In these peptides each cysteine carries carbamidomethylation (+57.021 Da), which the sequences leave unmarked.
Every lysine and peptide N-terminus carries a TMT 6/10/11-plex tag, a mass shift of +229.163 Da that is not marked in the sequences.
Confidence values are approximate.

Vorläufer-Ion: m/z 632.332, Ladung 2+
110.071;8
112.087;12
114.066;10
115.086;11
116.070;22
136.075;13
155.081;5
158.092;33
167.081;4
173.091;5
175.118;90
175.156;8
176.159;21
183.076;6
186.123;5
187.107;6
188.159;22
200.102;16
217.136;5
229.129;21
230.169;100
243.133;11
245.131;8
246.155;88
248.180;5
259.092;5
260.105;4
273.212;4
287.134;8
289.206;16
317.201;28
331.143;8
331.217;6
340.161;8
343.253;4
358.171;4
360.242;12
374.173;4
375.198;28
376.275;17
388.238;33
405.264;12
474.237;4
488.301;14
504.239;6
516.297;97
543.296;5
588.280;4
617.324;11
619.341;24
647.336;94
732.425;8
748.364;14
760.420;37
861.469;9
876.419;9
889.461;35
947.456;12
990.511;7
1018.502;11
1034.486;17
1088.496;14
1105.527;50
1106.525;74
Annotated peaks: 175.118 [y1 +R]; 246.155 [y2 +A]; 375.198 [y3 +E]; 504.239 [y4 +E]; 617.324 [y5 +L]; 748.364 [y6 +M]; 876.419 [y7 +Q]; 947.456 [y8 +A]; 474.237 [y8^2]; 317.201 [b1 +S]; 388.238 [b2 +A]; 516.297 [b3 +Q]; 647.336 [b4 +M]; 760.420 [b5 +L]; 889.461 [b6 +E]; 1018.502 [b7 +E]; 158.092 [y1-NH3]; 229.129 [y2-NH3]; 358.171 [y3-NH3]; 289.206 [a1]; 360.242 [a2]; 488.301 [a3]; 619.341 [a4]; 732.425 [a5]; 861.469 [a6]; 990.511 [a7]; 200.102 [AQ internal]; 217.136 [ML-CO internal]; 243.133 [LE internal]; 245.131 [ML internal]; 259.092 [EE internal]; 260.105 [QM internal]; 331.143 [AQM internal]; 374.173 [MLE internal]; 112.087 [R-NH3 immonium]; 230.169 [tag ion]
Top candidate: SAQMLEEAR [99%]
Mods: only the fixed ones
Chemical formula: C49[13C]4H91N14[15N]O18S
Monoisotopic mass: 1262.6492 Da
Share of listed intensity explained: 71%
Bonds covered: 8 of 8
Source protein: ELKS/Rab6-interacting/CAST family member 1 (ERC1, Q8IUD2)
Protein's organism: Homo sapiens
Order not shown by the fragments: none

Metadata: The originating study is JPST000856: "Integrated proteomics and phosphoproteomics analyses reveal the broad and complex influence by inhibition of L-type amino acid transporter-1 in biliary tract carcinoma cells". Species of origin: Homo sapiens. Conditions of this sample: strain: KKU-100; material: biliary tract cancer cells; extract: whole proteome. Cleavage enzyme: trypsin. These spectra were measured on Q Exactive.